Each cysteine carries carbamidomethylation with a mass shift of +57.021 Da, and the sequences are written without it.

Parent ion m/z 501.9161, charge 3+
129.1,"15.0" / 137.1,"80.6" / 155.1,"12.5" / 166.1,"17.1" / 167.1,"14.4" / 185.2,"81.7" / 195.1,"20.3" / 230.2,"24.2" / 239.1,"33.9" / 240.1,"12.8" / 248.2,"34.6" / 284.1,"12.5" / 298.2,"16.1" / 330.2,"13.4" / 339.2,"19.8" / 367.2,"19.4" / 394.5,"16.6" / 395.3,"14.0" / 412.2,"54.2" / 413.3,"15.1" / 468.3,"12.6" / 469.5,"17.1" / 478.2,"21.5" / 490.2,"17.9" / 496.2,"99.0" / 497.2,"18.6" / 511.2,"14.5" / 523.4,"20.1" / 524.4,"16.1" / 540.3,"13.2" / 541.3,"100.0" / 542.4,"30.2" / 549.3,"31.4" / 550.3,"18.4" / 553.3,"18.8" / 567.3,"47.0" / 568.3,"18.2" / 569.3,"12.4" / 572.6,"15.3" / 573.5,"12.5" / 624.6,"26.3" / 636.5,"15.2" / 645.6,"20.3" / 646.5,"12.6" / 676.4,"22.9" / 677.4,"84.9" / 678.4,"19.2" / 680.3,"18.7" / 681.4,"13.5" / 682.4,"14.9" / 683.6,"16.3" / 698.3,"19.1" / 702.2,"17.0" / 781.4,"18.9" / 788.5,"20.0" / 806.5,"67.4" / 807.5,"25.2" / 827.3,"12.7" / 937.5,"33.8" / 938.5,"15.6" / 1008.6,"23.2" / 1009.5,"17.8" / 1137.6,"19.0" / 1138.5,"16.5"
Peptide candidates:
1. HTQEAMEK[Label:13C(6)15N(2)]ENLR[Label:13C(6)15N(4)] - very strong
PTMs: a heavy SILAC label on K8 and a heavy SILAC label on R12
Monoisotopic mass: 1502.7266 Da
Backbone bonds with an ion: 10 of 11
Protein match: Proto-oncogene vav (VAV1, P15498)
Organism: Homo sapiens
Precursor neutral mass: 1502.726 Da
Order not shown by the fragments: H1-T2
Matched peaks:
y1: 185.2
b2: 239.1
b5²⁺: 284.1
y2: 298.2
a3 or y5²⁺: 339.2
b3: 367.2
y3: 412.2
y3 13C: 413.3
a4: 468.3
y7²⁺: 469.5
b4-H2O: 478.2
y4: 541.3
y4 13C: 542.4
b5-H2O: 549.3
b5: 567.3
b5 13C: 568.3
y5: 677.4
y5 13C: 678.4
b6-H2O: 680.3
b6: 698.3
y6-H2O: 788.5
y6: 806.5
y6 13C: 807.5
b7: 827.3
y7: 937.5
y7 13C: 938.5
y8: 1008.6
y8 13C: 1009.5
y9: 1137.6
y9 13C: 1138.5

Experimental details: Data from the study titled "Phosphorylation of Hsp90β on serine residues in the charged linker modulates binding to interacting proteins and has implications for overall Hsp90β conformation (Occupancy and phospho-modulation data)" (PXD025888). Source species: Homo sapiens. Instrument used: Orbitrap Fusion. Expect fragment mass errors of up to 0.5 m/z.